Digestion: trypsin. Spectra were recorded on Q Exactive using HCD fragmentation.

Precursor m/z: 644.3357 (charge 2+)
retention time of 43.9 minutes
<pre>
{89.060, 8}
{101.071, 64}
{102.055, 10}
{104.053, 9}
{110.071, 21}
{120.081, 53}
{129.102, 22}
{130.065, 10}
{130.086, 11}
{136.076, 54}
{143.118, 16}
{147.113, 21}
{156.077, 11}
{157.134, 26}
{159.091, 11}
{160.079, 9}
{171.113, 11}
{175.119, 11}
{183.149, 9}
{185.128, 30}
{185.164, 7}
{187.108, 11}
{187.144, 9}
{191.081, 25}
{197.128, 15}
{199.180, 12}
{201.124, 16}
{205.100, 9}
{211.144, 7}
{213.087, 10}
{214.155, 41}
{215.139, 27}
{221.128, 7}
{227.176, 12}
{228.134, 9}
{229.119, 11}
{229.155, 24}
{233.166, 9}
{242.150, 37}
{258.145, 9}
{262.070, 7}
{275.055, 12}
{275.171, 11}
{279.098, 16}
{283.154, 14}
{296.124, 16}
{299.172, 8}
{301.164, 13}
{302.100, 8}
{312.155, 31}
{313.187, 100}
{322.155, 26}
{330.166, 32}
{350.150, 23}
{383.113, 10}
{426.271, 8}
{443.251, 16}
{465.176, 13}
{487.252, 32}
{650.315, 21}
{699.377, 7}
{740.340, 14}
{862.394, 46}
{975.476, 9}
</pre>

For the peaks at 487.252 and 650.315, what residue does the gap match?
Spacing 163.063 -> tyrosine (Y), residue mass 163.063.

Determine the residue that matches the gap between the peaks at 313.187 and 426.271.
The match is leucine or isoleucine (L/I): gap 113.084, residue mass 113.084.

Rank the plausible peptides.
1. ALQLPDYPDQK (very high, 99%)

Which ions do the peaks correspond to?
101.071 imm Q; 129.102 y1-H2O; 130.086 y1-NH3; 136.076 imm Y; 147.113 y1; 157.134 a2; 185.128 b2; 258.145 y2-NH3; 275.171 y2; 313.187 b3; 426.271 b4; 487.252 y4; 650.315 y5; 862.394 y7; 975.476 y8